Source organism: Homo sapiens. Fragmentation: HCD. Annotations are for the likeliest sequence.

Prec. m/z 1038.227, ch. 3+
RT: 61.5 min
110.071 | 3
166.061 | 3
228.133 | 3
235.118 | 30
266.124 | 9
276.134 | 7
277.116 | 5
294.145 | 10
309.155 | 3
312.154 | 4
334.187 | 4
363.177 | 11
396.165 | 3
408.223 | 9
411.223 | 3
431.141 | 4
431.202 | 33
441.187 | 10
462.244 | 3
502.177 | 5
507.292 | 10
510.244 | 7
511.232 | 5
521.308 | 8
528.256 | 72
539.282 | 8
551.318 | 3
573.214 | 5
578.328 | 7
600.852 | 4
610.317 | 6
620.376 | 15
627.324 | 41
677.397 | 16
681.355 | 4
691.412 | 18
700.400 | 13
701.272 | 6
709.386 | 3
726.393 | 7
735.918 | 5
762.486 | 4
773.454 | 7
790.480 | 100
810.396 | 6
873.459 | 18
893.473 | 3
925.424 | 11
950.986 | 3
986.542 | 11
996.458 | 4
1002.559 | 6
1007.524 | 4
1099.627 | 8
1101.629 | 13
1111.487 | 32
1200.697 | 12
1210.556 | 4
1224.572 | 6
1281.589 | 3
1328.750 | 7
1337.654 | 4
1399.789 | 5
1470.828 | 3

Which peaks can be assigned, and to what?
790.480 -> b8; 528.256 -> y4; 627.324 -> y5; 431.202 -> y3; 235.118 -> int PH; 873.459 -> y7; 691.412 -> b7; 620.376 -> b6; 1101.629 -> b11; 1200.697 -> b12; 986.542 -> y8; 363.177 -> int PHQ; 507.292 -> int PPNVV; 294.145 -> y2; 408.223 -> int PPNV; 266.124 -> int HQ; 521.308 -> b5; 1099.627 -> y9; 539.282 -> int PDVVQ; 1328.750 -> b13; 578.328 -> int PPNVVA; 726.393 -> y6; 276.134 -> y2-H2O; 510.244 -> y4-H2O; 773.454 -> b8-NH3; 610.317 -> int PDVVQA; 1002.559 -> b10; 1399.789 -> b14; 277.116 -> y2-NH3; 511.232 -> y4-NH3; 762.486 -> a8; 431.141 -> int EDAD; 312.154 -> int VPD; 334.187 -> int VPH; 462.244 -> int VPHQ; 1470.828 -> b15; 110.071 -> immonium H; 309.155 -> int PPN; 411.223 -> int VPDV; 228.133 -> int VQ

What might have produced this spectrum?
LPPNVVAVPDVVQAAEDADILIFVVPHQF
Confidence in the match: very likely

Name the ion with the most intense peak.
m/z 790.480 = b8; the first 8 residues (LPPNVVAV), charge 1+.